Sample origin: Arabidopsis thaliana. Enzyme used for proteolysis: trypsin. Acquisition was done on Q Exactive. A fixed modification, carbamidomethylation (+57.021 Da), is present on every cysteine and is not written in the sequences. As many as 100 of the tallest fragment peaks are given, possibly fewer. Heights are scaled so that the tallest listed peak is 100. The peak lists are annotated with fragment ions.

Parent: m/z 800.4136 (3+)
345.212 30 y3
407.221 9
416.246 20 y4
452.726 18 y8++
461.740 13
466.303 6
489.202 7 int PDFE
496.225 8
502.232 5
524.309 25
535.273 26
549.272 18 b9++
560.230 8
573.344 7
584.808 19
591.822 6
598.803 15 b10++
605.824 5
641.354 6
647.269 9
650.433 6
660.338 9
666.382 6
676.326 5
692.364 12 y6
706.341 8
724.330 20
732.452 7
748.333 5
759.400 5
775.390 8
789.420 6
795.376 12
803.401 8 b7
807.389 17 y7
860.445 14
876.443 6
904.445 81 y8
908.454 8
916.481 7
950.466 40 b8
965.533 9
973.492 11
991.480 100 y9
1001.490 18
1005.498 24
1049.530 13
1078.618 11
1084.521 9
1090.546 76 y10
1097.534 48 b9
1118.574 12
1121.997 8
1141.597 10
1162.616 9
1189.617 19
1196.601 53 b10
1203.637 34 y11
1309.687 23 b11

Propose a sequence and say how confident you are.
FPSDKDLFFVLVSPDFEAPTK
How sure: confident
Not ruled out: none close

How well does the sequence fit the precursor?
Using the theoretical m/z of 800.4105, one obtains an error of +3.9 ppm.

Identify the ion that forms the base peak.
The signal at m/z 991.480 is annotated y9: the last 9 residues (SPDFEAPTK), charge 1+.

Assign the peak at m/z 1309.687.
The peak at m/z 1309.687 comes from b11, that is, the first 11 residues (FPSDKDLFFVL), charge 1+.